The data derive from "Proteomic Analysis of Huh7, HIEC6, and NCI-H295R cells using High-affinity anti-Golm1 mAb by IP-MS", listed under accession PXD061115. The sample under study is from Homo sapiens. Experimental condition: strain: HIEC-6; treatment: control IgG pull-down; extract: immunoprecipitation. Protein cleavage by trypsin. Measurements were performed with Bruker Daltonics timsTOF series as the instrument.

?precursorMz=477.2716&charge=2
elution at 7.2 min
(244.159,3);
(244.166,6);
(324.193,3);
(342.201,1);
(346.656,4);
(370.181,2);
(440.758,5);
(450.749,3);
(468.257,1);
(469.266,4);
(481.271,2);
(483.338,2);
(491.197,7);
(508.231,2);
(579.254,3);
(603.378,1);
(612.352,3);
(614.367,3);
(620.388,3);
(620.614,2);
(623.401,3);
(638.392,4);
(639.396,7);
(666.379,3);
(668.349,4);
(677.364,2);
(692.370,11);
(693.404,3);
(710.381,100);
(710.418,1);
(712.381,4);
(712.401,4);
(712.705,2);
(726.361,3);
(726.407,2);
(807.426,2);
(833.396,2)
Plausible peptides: no peptide assigned